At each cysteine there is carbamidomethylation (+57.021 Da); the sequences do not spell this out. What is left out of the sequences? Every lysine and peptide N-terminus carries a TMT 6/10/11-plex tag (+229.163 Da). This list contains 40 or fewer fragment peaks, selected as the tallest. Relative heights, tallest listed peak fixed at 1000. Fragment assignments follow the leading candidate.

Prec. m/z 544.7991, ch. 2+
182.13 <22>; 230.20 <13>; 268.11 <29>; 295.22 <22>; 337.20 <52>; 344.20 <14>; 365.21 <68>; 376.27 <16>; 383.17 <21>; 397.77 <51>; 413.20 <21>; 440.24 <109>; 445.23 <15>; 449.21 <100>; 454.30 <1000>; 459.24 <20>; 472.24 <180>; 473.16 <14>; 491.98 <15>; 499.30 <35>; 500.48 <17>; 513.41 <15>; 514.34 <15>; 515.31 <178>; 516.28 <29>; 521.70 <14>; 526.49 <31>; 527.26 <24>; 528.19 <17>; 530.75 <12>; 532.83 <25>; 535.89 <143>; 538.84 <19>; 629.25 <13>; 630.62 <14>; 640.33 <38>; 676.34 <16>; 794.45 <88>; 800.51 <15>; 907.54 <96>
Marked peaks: 182.13 y1 +Y | 295.22 y2 +L | 449.21 y4 +PG | 472.24 b2 +NQ | 640.33 b4 +AP | 794.45 b6 +PG | 907.54 b7 +L | 454.30 b2-H2O | 526.49 b3-NH3 | 515.31 a3 | 535.89 parent-H2O^2 | 473.16 b2+i
Top candidate: NQAPPGLY
Match probability: 0.98
Next best: none
Modifications: only the fixed ones | Theoretical neutral mass: 1087.5865 Da | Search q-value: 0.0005 | Organism: Rattus norvegicus | Observed mass: 1087.584 Da | Termini: one end was not made by the enzyme | Stretches of unproven order: N1-Q2, A3-P4, P5-G6

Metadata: The sample was taken from Rattus norvegicus. Experimental condition: strain: Han Wistar (RjHan:WI); time: 12 weeks on diet; diet: CDAA and CSAA animals mixed in one TMT plex. Digested with trypsin. Mass spectrometer: Orbitrap Fusion Lumos. Fragmentation method: CID. Low-resolution MS/MS; allow 0.5 m/z on fragment masses.